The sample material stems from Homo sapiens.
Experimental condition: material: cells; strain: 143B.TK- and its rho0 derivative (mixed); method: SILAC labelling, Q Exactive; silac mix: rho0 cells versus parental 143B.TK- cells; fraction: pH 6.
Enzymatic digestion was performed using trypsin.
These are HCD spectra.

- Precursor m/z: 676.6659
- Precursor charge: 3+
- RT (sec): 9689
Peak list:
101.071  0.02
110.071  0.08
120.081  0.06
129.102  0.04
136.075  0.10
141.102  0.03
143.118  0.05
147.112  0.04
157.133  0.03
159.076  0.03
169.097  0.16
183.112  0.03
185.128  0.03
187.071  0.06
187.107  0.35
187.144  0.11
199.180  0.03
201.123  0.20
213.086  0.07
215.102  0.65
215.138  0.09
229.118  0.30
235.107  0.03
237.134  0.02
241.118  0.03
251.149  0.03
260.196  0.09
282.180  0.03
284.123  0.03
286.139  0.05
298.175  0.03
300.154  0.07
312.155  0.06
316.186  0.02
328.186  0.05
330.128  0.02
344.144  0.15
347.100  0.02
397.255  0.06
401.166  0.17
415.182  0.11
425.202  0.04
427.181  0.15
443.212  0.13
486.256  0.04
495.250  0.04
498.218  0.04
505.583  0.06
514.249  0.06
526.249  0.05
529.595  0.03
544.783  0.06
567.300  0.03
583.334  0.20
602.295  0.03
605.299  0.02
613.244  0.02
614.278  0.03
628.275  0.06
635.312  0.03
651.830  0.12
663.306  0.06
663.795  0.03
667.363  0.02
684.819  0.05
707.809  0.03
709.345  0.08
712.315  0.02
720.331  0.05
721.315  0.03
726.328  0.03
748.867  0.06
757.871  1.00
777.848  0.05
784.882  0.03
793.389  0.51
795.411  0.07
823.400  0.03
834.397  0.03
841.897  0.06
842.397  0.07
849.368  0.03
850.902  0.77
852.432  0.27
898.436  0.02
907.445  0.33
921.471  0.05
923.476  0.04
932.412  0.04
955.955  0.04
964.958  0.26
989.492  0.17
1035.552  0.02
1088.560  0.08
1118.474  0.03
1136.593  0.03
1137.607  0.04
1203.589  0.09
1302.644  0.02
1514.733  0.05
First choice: VDIDAPDVDVHGPDWHLK (70%); VDIN(deam)APDVDVHGPDWHLK (20%)
More than one sequence is compatible with the scan.
Peak labels for the first candidate: y1+ +K at 147.112, y2+ +L at 260.196, y3+ +H at 397.255, y4+ +W at 583.334, y6+ +PD at 795.411, y7+ +G at 852.432, y8+ +H at 989.492, y8++ at 495.250, y9+ +V at 1088.560, y9++ at 544.783, y10+ +D at 1203.589, y10++ at 602.295, y11+ +V at 1302.644, y11++ at 651.830, y12++ +D at 709.345, y13+ +P at 1514.733, y13++ at 757.871, y14++ +A at 793.389, y15++ +D at 850.902, y16++ +I at 907.445, y16+++ at 605.299, y17++ +D at 964.958, b2+ +VD at 215.102, b3+ +I at 328.186, b4+ +D at 443.212, b5+ +A at 514.249, b7+ +PD at 726.328, y1-H2O+ at 129.102, y13-H2O++ at 748.867, y14-NH3++ at 784.882, y15-H2O++ at 841.897, y16-H2O++ at 898.436, y17-H2O++ at 955.955, b4-H2O+ at 425.202, a2+ at 187.107, a5+ at 486.256, internal AP-CO at 141.102, internal DA-CO at 159.076, internal AP at 169.097, internal DA at 187.071, internal DI-CO at 201.123, internal PD at 213.086, internal DI at 229.118, internal VH at 237.134, internal HL at 251.149, internal DAP at 284.123, internal IDA at 300.154, internal PDV at 312.155, internal DVD at 330.128, internal DID at 344.144, internal DIDA at 415.182, internal PDVD at 427.181, internal PDVDV at 526.249, internal PDVDVH at 663.306, immonium H at 110.071, y15-H2O++ isotope at 842.397